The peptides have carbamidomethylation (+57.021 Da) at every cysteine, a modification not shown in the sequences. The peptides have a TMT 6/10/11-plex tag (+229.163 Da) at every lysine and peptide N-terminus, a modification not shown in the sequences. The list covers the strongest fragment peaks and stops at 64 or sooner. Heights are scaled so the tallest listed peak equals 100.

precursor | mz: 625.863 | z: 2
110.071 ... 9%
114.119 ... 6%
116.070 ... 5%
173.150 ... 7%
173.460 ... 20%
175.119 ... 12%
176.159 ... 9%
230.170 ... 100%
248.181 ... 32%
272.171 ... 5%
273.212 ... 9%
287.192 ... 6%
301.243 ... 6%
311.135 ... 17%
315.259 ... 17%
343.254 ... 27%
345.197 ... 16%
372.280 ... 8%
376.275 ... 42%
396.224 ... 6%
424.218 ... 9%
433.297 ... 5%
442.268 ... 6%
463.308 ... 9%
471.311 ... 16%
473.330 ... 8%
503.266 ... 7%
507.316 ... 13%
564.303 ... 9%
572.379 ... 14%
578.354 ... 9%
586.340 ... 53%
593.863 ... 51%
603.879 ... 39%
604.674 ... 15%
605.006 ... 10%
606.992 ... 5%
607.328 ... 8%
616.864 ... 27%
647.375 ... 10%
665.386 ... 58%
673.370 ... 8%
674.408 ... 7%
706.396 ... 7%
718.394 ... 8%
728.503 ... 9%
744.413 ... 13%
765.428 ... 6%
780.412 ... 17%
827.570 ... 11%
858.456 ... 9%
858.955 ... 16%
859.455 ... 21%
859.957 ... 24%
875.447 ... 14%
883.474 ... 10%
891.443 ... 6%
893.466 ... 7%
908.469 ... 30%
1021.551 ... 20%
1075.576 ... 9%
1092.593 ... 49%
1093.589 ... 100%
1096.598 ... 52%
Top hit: LQDSAMK (confidence 0.99)
Modified residues: only the fixed ones
Chemical formula: C48[13C]8H97N11[15N]2O16S
Calculated mass: 1249.7106 Da
Share of listed intensity explained: 39%
Source protein: Cullin-5 (CUL5, Q93034)
Location: 155-161
Observed mass: 1249.711 Da
Ions assigned:
m/z 230.170: whole tag
m/z 665.386: y4
m/z 586.340: b3
m/z 376.275: y1
m/z 908.469: y6
m/z 343.254: b1
m/z 616.864: p-H2O 2+
m/z 315.259: a1
m/z 780.412: y5
m/z 471.311: b2
m/z 875.447: b6
m/z 744.413: b5
m/z 507.316: y2
m/z 647.375: y4-H2O
m/z 578.354: y3
m/z 673.370: b4
m/z 891.443: y6-NH3

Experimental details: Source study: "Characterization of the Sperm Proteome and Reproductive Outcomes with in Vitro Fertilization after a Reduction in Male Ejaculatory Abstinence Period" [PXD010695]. The sample analysed here came from Homo sapiens. Sample details: material: sperm from semen; clinical group: normal. Peptides were produced with trypsin as the protease. Run on Orbitrap Fusion, fragmented with HCD.